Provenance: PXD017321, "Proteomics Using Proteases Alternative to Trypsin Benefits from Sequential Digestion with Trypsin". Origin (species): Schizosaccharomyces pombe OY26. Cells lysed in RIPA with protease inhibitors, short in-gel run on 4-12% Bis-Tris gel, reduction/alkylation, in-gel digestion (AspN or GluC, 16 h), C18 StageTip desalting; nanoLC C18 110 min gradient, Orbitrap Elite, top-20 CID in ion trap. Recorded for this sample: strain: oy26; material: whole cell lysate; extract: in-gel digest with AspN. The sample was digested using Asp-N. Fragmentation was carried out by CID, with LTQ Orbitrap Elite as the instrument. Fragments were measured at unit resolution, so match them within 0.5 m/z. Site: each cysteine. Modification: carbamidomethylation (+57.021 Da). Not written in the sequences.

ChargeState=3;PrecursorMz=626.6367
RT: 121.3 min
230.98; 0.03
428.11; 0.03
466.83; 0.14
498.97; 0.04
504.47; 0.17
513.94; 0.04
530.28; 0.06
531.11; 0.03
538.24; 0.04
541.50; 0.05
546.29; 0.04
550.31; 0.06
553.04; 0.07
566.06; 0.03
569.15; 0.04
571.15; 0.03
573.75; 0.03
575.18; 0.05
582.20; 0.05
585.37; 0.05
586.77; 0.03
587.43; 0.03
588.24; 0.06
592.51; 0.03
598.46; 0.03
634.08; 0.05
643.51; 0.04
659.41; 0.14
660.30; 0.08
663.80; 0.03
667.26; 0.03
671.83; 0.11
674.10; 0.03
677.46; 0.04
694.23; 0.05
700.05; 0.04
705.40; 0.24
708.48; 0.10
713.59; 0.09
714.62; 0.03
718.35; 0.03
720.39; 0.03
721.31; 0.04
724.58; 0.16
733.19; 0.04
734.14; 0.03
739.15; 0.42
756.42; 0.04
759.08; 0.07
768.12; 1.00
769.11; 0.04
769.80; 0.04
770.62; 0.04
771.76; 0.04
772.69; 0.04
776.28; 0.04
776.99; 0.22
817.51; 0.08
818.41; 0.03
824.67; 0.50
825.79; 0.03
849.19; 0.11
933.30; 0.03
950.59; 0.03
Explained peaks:
y4: 546.29
y5: 659.41
y7: 817.51
y12^2: 724.58
y13^2: 768.12
y14^2: 824.67
b2: 230.98
b8: 933.30
b15^2: 849.19
y5 isotope: 660.30
y7 isotope: 818.41
Rank 1: DDISEEMLKSALNHLY (confidence 99%)
Modifications: none
Precursor error: +0.3 ppm
Intensity explained: 40%
Protein match: Phosphoribosylformylglycinamidine synthase (ade3, O14228)
Residues: 113-128
Neutral mass: 1876.888 Da